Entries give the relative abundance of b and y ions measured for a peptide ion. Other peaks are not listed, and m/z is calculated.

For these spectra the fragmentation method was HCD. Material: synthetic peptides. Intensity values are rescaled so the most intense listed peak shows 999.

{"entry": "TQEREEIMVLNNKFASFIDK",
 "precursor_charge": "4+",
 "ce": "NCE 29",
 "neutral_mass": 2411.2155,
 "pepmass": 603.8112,
 "mz": [147.113, 230.114, 262.140, 322.654, 359.156, 375.224, 387.175, 414.219, 432.903, 443.717, 478.266, 509.237, 509.606, 515.257, 522.292, 535.287, 547.301, 558.771, 592.309, 609.324, 644.300, 648.851, 680.007, 680.361, 685.363, 698.385, 728.377, 763.905, 771.063, 773.342, 820.447, 827.430, 866.938, 884.969, 886.427, 902.457, 955.525, 1017.467, 1019.507, 1069.568, 1116.535, 1183.611, 1229.620, 1296.695],
 "ab": [130, 250, 220, 30, 10, 80, 280, 20, 10, 140, 40, 90, 50, 10, 60, 60, 10, 70, 310, 160, 40, 759, 20, 270, 80, 939, 999, 979, 350, 759, 120, 410, 10, 20, 509, 20, 70, 230, 50, 60, 90, 90, 20, 30],
 "ion": ["y1", "b2", "y2", "b5²⁺", "b3", "y3", "b6²⁺", "y7²⁺", "y11³⁺", "b7²⁺", "y8²⁺", "b8²⁺", "y13³⁺", "b4", "y4", "y9²⁺", "y14³⁺", "b9²⁺", "y10²⁺", "y5", "b5", "y11²⁺", "b17³⁺", "y6", "y17³⁺", "y12²⁺", "y18³⁺", "y13²⁺", "y19³⁺", "b6", "y14²⁺", "y7", "b14²⁺", "y15²⁺", "b7", "b15²⁺", "y8", "b8", "b17²⁺", "y9", "b9", "y10", "b10", "y11"]}

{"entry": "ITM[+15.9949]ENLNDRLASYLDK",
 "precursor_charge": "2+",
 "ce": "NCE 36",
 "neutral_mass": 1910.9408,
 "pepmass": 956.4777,
 "mz": [147.113, 215.139, 262.140, 362.174, 375.224, 491.217, 538.287, 552.261, 605.260, 625.319, 654.351, 696.356, 711.373, 775.894, 809.440, 899.936, 965.541, 1080.568, 1194.611, 1216.599, 1374.668, 1421.738, 1537.732, 1550.781],
 "ab": [529, 190, 999, 40, 400, 30, 200, 30, 70, 250, 30, 140, 130, 30, 40, 120, 250, 40, 310, 30, 90, 180, 40, 50],
 "ion": ["y1", "b2", "y2", "b3", "y3", "b4", "y4", "b9²⁺", "b5", "y5", "y11²⁺", "y6", "y12²⁺", "y13²⁺", "y7", "y15²⁺", "y8", "y9", "y10", "b10", "b12", "y12", "b13", "y13"]}

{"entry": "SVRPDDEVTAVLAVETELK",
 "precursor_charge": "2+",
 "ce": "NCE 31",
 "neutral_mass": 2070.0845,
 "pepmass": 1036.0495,
 "mz": [147.113, 187.108, 260.197, 343.209, 389.239, 490.287, 535.759, 555.289, 585.293, 619.330, 641.836, 670.315, 677.354, 718.398, 726.888, 789.435, 791.410, 799.358, 841.933, 864.949, 898.427, 902.519, 942.999, 999.474, 1001.588, 1070.511, 1072.625, 1169.580, 1173.672, 1272.741, 1282.664, 1353.701, 1401.784, 1452.769, 1516.810, 1581.812, 1682.859, 1728.890, 1811.902],
 "ab": [290, 679, 709, 330, 240, 599, 270, 410, 819, 460, 689, 729, 999, 230, 170, 430, 70, 130, 50, 60, 180, 370, 50, 60, 180, 330, 150, 709, 320, 50, 430, 450, 300, 410, 210, 350, 50, 470, 240],
 "ion": ["y1", "b2", "y2", "b3", "y3", "y4", "b10²⁺", "b5", "b11²⁺", "y5", "b12²⁺", "b6", "b13²⁺", "y6", "b14²⁺", "y7", "b15²⁺", "b7", "b16²⁺", "y16²⁺", "b8", "y8", "y17²⁺", "b9", "y9", "b10", "y10", "b11", "y11", "y12", "b12", "b13", "y13", "b14", "y14", "b15", "b16", "y16", "b17"]}